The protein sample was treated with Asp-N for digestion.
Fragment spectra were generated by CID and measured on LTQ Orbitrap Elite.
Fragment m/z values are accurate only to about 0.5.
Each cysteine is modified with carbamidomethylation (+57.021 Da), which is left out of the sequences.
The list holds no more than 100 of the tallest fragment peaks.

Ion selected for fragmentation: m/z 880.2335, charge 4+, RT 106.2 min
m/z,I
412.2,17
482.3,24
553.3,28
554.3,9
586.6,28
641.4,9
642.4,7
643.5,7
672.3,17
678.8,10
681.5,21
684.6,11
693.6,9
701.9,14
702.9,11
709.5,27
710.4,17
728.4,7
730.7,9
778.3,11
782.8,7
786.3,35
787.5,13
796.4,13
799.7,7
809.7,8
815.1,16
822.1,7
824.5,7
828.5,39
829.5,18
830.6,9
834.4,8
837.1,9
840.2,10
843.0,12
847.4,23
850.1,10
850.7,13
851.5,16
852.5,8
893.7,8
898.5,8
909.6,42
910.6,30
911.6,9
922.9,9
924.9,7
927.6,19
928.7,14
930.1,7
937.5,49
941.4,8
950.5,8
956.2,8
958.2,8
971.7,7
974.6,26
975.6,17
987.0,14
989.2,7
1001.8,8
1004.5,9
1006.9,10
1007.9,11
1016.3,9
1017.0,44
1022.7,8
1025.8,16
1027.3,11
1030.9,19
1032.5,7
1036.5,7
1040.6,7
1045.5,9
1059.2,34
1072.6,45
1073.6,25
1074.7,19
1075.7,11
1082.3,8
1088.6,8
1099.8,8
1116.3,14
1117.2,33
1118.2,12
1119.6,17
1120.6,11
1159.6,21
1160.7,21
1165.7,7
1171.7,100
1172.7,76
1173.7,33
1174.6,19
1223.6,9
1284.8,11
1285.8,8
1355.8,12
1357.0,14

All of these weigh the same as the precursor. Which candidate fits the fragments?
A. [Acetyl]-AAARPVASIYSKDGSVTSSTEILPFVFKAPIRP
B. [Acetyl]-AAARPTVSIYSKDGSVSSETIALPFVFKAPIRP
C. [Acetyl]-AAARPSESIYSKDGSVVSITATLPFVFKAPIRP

B, which is [Acetyl]-AAARPTVSIYSKDGSVSSETIALPFVFKAPIRP.

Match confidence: 99%
Explained peaks:
m/z 1171.7: y10+
m/z 1172.7: y10+ M+1
m/z 937.5: y17++ or y26+++
m/z 1072.6: b10+
m/z 909.6: b9+
m/z 828.5: y7+
m/z 553.3: y5+
m/z 709.5: b7+
m/z 1073.6: b10+ M+1
m/z 482.3: y4+
m/z 1159.6: b11+
m/z 681.5: y6+
m/z 927.6: y8+
m/z 1074.7: y9+
m/z 829.5: y7+ M+1
m/z 412.2: b4+
m/z 1025.8: b20++
m/z 928.7: y8+ M+1
m/z 1116.3: y21++
m/z 987.0: y18++
m/z 701.9: b13++
m/z 796.4: b8+
m/z 1355.8: y12+
m/z 1075.7: y9+ M+1
m/z 1284.8: y11+
m/z 850.1: y15++
m/z 554.3: y5+ M+1
m/z 1223.6: y23++
m/z 1285.8: y11+ M+1
m/z 893.7: y16++
m/z 1082.3: b21++